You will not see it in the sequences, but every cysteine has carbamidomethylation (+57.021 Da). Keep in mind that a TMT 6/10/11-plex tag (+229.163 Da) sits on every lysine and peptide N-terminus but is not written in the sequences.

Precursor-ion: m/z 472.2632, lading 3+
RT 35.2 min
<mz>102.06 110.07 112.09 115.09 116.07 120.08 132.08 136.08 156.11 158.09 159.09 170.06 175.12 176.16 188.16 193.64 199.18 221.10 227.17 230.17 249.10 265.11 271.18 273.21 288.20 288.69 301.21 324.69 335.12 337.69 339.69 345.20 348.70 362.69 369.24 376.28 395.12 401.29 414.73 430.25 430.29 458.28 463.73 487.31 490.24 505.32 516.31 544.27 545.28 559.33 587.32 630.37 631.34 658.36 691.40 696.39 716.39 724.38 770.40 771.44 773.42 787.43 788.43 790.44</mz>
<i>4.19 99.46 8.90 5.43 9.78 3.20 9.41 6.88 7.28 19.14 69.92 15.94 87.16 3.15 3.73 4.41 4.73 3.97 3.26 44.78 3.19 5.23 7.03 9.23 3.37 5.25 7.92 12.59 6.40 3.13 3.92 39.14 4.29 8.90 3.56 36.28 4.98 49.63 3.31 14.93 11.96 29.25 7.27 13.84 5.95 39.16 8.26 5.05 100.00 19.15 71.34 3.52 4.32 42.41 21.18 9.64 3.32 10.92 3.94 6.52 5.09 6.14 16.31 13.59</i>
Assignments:
110.07: imm. H
587.32: b3
159.09: imm. W
230.17: whole tag
505.32: y2
345.20: b1
376.28: y1
458.28: b2
691.40: y3
559.33: a3
487.31: y2-H2O
430.29: a2
724.38: b4
696.39: a4
362.69: b4++
102.06: imm. E
414.73: y4++
337.69: y3-NH3++
Top candidate: DLEHWEK 0.99
PTMs: only the fixed ones; Elemental formula: C59[13C]8H101N13[15N]2O18; Precursor error: +1.4 ppm; Cleavages seen: 6 of 6; Residues the ladder does not order: none

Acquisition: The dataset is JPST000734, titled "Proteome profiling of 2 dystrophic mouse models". The sample derives from Mus musculus. Recorded for this sample: strain: C57BL/6 background; material: tibialis anterior muscle; health: mixed: healthy and Duchenne muscular dystrophy models; multiplexed genotypes: wild type, mdx, mdx52 (3 mice each); fraction: IEF fraction 57. The protease here was trypsin. Instrument and fragmentation method: Q Exactive, HCD.